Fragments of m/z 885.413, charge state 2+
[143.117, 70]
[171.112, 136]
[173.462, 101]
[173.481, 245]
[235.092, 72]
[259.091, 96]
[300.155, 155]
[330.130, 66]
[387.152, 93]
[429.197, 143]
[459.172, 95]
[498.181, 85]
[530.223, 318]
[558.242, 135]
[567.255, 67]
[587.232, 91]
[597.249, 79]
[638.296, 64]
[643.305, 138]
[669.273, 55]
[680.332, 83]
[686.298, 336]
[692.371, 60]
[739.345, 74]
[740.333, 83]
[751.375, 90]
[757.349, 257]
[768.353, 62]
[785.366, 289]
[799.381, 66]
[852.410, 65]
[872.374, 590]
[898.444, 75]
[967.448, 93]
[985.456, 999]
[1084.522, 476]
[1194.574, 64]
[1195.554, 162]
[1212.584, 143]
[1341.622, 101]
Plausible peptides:
  VAEEEQVLDNLHSATD, probability 99%
Chemical formula: C73H116N20O31
Explained intensity: 81%
Cleavages seen: 11 of 15
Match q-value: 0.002
From protein: Reticulon-like protein (rtn1, B6JZ25)
Residues: 17-32
Residues the ladder does not order: V1-A2, H12-A14, T15-D16
Explained peaks:
[143.117, 70] <a2>
[171.112, 136] <b2>
[173.462, 101] <none>
[173.481, 245] <none>
[235.092, 72] <y2>
[259.091, 96] <int EE>
[300.155, 155] <b3>
[330.130, 66] <int AEE>
[387.152, 93] <int EEQ>
[429.197, 143] <b4>
[459.172, 95] <int AEEE>
[498.181, 85] <none>
[530.223, 318] <y5>
[558.242, 135] <b5>
[567.255, 67] <none>
[587.232, 91] <none>
[597.249, 79] <none>
[638.296, 64] <none>
[643.305, 138] <y6>
[669.273, 55] <b6-NH3>
[680.332, 83] <b12-H2O++>
[686.298, 336] <b6>
[692.371, 60] <none>
[739.345, 74] <none>
[740.333, 83] <none>
[751.375, 90] <none>
[757.349, 257] <y7>
[768.353, 62] <none>
[785.366, 289] <b7>
[799.381, 66] <none>
[852.410, 65] <none>
[872.374, 590] <y8>
[898.444, 75] <b8>
[967.448, 93] <y9-H2O>
[985.456, 999] <y9>
[1084.522, 476] <y10>
[1194.574, 64] <y11-H2O>
[1195.554, 162] <y11-NH3>
[1212.584, 143] <y11>
[1341.622, 101] <y12>

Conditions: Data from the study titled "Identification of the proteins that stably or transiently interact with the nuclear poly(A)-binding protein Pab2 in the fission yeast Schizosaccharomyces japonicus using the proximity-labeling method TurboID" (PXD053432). The sample originates from Schizosaccharomyces japonicus. The study asks which proteins stably or transiently associate with the nuclear poly(A)-binding protein Pab2 in fission yeast Schizosaccharomyces japonicus, as part of work on Pab2's role in centromeric heterochromatin. Biotinylated proteins from a strain expressing Pab2-TurboID were compared with those from the untagged parental strain. Digestion was done with trypsin. Instrument = Orbitrap Fusion; fragmentation = HCD.